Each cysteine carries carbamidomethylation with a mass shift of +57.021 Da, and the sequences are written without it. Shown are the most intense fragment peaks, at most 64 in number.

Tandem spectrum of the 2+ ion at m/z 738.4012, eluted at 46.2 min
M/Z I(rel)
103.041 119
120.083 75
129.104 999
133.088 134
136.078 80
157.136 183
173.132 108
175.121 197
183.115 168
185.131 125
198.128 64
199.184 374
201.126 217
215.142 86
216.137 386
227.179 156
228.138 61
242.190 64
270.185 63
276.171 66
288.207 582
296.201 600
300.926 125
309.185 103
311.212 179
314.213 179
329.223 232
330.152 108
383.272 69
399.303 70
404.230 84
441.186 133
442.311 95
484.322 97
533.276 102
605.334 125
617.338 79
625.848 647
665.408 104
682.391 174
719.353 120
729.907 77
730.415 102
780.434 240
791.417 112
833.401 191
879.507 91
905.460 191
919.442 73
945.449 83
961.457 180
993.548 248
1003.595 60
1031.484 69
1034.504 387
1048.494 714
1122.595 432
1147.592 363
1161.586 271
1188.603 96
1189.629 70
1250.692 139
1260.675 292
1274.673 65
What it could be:
* SKLIENWTTDLR: probable, 90%
Calculated mass: 1474.7780 Da
Precursor mass error: +6.7 ppm
Share of listed intensity explained: 28%
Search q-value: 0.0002
Measured neutral mass: 1474.788 Da
Order not shown by the fragments: S1-K2, T8-D10
Peak assignments:
- 288.207: y_2
- 1034.504: y_8
- 216.137: b_2
- 1147.592: y_9
- 1260.675: y_10
- 329.223: b_3
- 175.121: y_1
- 905.460: y_7
- 311.212: b_3-H2O
- 605.334: y_5
- 791.417: y_6
- 484.322: internal KLIE
- 1188.603: b_10
- 442.311: b_4
- 198.128: b_2-H2O
Likely also present: VTLISQNWEQTR [z=2] - b_2 201.126, y_2 276.171, b_3 314.213, y_3 404.230, y_4 533.276, y_5 719.353, y_6 833.401, y_7 961.457, y_8 1048.494, y_9 1161.586, y_10 1274.673

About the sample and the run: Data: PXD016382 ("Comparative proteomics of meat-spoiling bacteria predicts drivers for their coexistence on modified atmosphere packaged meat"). Experimental condition: material: bacterial cells; medium: meat simulation medium; time: exponential growth phase. enzyme=trypsin. Which instrument and fragmentation? Q Exactive HF-X and HCD.